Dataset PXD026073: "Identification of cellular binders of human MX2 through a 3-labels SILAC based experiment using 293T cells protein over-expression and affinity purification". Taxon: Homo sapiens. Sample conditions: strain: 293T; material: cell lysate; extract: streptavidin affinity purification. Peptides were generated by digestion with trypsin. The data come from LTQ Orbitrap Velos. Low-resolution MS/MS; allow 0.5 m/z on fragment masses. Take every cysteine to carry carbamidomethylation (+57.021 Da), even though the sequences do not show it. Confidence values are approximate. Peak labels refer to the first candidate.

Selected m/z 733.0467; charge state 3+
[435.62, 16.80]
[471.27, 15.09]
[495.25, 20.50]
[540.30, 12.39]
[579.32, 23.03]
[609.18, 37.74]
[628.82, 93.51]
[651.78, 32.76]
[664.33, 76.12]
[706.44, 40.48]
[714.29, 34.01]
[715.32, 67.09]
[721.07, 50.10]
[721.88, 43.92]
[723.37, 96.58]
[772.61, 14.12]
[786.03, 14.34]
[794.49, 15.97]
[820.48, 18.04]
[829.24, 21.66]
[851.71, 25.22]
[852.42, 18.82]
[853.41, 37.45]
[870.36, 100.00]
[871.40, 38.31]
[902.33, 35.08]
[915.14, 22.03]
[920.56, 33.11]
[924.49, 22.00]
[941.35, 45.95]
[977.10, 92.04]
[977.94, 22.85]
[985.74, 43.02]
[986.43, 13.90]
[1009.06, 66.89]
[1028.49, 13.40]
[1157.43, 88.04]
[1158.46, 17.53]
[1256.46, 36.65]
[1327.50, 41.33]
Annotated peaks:
mz,ion
870.36,y7
723.37,y6
628.82,b11++
1157.43,b10
664.33,b12++
1009.06,b18++
941.35,y8
985.74,y17++
1327.50,b12
706.44,y12++
871.40,y7 iso1
609.18,y5
1256.46,b11
902.33,b16++
851.71,b15++
579.32,b10++
829.24,y14++
495.25,y4
820.48,y14-H2O++
1158.46,b10 iso1
435.62,y7++
471.27,y8++
786.03,b14-H2O++
1028.49,b9
540.30,b5
Peptide: LLLEAMDELEVAFNNTNVR(+6) 0.99
Modified residues: a heavy SILAC label on R19
Calculated monoisotopic mass: 2196.1192 Da
Precursor mass error: -0.4 ppm
Matched intensity: 67%
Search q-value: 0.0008
Taxon: Homo sapiens